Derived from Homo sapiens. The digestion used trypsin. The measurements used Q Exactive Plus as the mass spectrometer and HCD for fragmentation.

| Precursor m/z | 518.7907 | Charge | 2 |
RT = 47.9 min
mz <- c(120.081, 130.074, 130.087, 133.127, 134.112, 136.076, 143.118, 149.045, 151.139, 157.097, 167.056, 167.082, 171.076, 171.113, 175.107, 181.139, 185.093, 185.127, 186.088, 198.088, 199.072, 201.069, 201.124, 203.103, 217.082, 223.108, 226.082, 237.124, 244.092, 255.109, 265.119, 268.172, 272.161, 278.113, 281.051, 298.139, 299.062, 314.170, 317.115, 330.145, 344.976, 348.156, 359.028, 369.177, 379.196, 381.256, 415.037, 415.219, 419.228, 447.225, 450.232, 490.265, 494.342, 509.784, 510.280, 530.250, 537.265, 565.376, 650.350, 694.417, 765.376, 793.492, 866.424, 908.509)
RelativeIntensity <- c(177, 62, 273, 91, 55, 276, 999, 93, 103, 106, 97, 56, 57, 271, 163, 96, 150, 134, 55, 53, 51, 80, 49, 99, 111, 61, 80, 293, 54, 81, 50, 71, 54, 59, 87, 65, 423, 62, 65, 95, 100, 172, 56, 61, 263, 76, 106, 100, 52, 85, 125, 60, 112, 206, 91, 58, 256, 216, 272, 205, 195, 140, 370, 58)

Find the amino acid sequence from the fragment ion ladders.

The precursor sits at m/z 518.7907 with charge 2+, so the neutral mass is 1035.567 Da.

With water plus a proton (19.018) as the starting point, the y ladder from the C-terminus reads:
y1 181.139: +162.121 = R(+6.02)
y2 268.172: +87.033 = S
y3 381.256: +113.084 = L/I
y4 494.342: +113.086 = L/I
y5 565.376: +71.034 = A
y6 694.417: +129.041 = E
y7 793.492: +99.075 = V
y8 908.509: +115.017 = D
Last y -> MH+ (whole peptide): 128.07 = Q

matched_peptide = QDVEALLSR(+6.02); calculated_mass = 1035.566 Da. The ladders do not distinguish L from I.

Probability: 0.99
Marked peaks:
mz,ion
181.139,y1
226.082,b2-H2O
244.092,b2
268.172,y2
381.256,y3
494.342,y4
509.784,p-H2O++
510.280,p-NH3++
565.376,y5
694.417,y6
793.492,y7
908.509,y8